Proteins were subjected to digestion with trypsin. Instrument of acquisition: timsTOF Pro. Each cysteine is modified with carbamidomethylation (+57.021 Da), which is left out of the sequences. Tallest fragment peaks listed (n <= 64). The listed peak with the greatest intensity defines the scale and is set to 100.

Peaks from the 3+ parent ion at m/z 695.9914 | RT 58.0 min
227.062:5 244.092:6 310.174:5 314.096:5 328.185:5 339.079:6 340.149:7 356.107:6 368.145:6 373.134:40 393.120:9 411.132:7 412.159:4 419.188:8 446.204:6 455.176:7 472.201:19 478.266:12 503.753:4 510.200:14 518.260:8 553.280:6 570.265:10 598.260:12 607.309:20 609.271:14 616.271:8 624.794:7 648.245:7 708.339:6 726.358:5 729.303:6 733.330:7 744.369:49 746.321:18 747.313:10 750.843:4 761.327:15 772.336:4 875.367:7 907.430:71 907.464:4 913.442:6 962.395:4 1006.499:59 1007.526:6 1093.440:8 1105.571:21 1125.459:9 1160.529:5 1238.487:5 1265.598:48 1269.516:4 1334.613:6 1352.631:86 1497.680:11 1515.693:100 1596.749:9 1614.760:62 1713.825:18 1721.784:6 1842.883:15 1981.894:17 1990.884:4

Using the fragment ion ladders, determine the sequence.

For the precursor at m/z 695.9914 in charge state 3+, the neutral mass is 2084.952 Da.

y ions, from the C-terminus, starting at water plus a proton (19.018):
y? 478.266: +459.248 = a gap (residues unknown)
y? 607.309: +129.043 = E
y? 744.369: +137.060 = H
y? 907.430: +163.061 = Y
y? 1006.499: +99.069 = V
y? 1105.571: +99.072 = V
y? 1265.598: +160.027 = C(+57.02)
y? 1352.631: +87.033 = S
y? 1515.693: +163.062 = Y
y? 1614.760: +99.067 = V
y? 1713.825: +99.065 = V
y? 1842.883: +129.058 = E
From the last y ion up to MH+: 243.08 = a gap that may be D + Q, or E + N (this step gives no order)

The b-ion series, read from the N-terminus, with a start of 1.007 (one proton):
b2 244.092: +243.085 = a gap that may be D + Q, or E + N, or G + W (this step gives no order)
b3 373.134: +129.042 = E
b4 472.201: +99.067 = V

That gives [gap 243.085]EVVYSCVVYHE[gap 459.248]; these steps do not settle the rest.

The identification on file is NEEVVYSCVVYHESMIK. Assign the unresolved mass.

243.085 Da is NE, whose residues add up to 243.086.
459.248 Da is SMIK, whose residues add up to 459.252.
The peptide's calculated mass is 2084.955 Da.

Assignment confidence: very high
Peak labels: 244.092 (b2), 310.174 (int. EVV-H2O), 328.185 (int. EVV), 356.107 (b3-NH3), 373.134 (b3), 393.120 (int. YSC-H2O), 411.132 (int. YSC), 446.204 (int. SCVV), 455.176 (b4-NH3), 472.201 (b4), 478.266 (y4), 503.753 (y8²⁺), 510.200 (int. VYSC), 607.309 (y5), 624.794 (y10-NH3²⁺), 726.358 (y6-H2O), 744.369 (y6), 907.430 (y7), 1006.499 (y8), 1105.571 (y9), 1265.598 (y10), 1334.613 (y11-H2O), 1352.631 (y11), 1497.680 (y12-H2O), 1515.693 (y12), 1596.749 (y13-H2O), 1614.760 (y13), 1713.825 (y14), 1842.883 (y15)